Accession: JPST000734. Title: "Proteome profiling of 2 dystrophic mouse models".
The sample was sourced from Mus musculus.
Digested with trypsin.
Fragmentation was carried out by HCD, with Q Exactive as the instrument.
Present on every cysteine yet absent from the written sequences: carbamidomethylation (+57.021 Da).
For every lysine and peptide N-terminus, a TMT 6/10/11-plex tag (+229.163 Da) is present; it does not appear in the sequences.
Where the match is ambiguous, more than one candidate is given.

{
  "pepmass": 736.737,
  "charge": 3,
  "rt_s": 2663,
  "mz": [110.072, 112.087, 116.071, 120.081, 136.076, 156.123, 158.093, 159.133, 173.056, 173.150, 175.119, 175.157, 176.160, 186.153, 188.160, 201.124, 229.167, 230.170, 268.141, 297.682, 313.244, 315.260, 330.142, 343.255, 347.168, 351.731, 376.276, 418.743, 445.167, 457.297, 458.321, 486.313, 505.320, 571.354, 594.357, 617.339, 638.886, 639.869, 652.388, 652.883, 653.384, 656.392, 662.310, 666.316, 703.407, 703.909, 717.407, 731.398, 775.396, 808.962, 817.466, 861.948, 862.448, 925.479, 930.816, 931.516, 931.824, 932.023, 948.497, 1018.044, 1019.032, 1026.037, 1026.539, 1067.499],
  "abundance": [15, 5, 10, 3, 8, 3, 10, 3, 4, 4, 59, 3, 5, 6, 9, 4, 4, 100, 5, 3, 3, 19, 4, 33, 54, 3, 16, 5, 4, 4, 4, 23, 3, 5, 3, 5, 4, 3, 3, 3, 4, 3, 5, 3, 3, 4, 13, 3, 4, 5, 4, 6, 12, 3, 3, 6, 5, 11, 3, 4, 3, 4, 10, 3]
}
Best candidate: LE[Methyl]PSNKYEISIDGDR, 90%
Modifications: methylation on E2
Molecular formula: C91[13C]8H160N22[15N]2O32
Share of listed intensity explained: 71%
Backbone bonds with an ion: 9 of 14
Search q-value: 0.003
Source protein: Titin (Ttn, A2ASS6)
Residues: 9585-9599
Observed mass: 2207.189 Da
Residues the ladder does not order: P3-K6, I11-D12, G13-D14
Peaks accounted for: imm R-NH3 at 112.087, imm Y at 136.076, y1-NH3 at 158.093, internal DG at 173.056, y1 at 175.119, internal IS at 201.124, intact tag at 230.170, a1 at 315.260, y3-NH3 at 330.142, b1 at 343.255, y3 at 347.168, y4-NH3 at 445.167, a2 at 458.321, b2 at 486.313, b6(2+) at 571.354, b4-H2O at 652.388, b7(2+) at 652.883, b7(2+) iso1 at 653.384, internal PSNK at 656.392, y6 at 662.310, b8(2+) at 717.407, y7 at 775.396, b10(2+) at 817.466, y13(2+) at 861.948, y13(2+) iso1 at 862.448, b12(2+) at 931.516, b12(2+) iso1 at 932.023, internal PSNKYE at 948.497, y9 at 1067.499